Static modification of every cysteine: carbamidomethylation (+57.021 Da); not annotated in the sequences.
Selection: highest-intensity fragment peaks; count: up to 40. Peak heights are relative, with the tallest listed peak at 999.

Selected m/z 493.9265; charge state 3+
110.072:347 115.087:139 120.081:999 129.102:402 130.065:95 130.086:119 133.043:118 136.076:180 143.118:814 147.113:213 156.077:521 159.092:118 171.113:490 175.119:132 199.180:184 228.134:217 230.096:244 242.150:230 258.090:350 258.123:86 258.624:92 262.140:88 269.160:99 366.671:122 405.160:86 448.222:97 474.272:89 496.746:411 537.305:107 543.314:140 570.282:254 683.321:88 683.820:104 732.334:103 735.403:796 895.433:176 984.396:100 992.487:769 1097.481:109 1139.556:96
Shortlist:
1. VAGIFPCPTFKDK: firm
Mods: only the fixed ones; Formula: C69H106N16O18S; Theoretical neutral mass: 1478.7592 Da; Mass error: -1.0 ppm; Matched intensity: 72%; Cleavages seen: 9 of 12; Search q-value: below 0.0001; Protein: Putative lipid scramblase CLPTM1 (Clptm1, Q8VBZ3); Neutral mass: 1478.758 Da; Stretches of unproven order: V1-A2, P8-T9, F10-K11
Assignments: 120.081: imm F; 143.118: a2+; 735.403: y6+; 992.487: y8+; 171.113: b2+; 496.746: y8++; 129.102: y1-H2O+; 258.090: internal-PC; 570.282: y9++; 230.096: internal-PC-CO; 242.150: internal-AGI; 228.134: b3+; 147.113: y1+; 895.433: y7+; 130.086: y1-NH3+; 133.043: imm C(cam); 537.305: y4+; 448.222: y7++; 1139.556: y9+; 474.272: internal-PTFK; 262.140: y2+; 405.160: internal-FPC

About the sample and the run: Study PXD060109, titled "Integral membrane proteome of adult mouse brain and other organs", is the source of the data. The biological material was derived from Mus musculus. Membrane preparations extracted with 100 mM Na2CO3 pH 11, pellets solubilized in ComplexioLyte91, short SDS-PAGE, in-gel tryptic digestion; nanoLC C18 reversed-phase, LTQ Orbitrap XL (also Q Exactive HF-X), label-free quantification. Conditions of this sample: genotype: wild type; material: kidney; extract: integral membrane fraction (carbonate-extracted); time: adult. The protease used was trypsin.